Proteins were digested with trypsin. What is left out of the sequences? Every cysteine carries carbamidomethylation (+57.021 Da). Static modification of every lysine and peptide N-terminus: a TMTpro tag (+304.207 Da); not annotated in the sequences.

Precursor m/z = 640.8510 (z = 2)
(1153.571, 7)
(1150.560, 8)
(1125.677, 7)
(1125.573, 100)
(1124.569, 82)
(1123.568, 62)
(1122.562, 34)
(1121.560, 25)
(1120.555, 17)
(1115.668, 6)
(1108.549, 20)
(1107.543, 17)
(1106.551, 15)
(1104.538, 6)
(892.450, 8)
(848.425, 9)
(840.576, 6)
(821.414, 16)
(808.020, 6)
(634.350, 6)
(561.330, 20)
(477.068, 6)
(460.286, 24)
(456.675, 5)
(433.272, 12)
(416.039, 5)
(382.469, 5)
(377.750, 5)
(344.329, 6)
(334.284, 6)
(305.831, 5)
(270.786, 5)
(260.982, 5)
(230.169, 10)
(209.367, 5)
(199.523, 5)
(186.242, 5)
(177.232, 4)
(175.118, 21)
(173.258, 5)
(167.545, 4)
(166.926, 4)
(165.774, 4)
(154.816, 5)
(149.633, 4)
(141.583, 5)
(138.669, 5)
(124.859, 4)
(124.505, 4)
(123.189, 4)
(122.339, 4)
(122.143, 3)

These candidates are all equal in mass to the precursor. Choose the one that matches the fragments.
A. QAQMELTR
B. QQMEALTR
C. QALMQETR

Candidate B: QQMEALTR. Matched fragment ions of the b and y series: 4 for A, 7 for B and 3 for C.

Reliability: very strong
Fragment assignments: {"460.286": "y4", "175.118": "y1", "561.330": "b2", "821.414": "b4", "433.272": "b1", "848.425": "y7", "892.450": "b5"}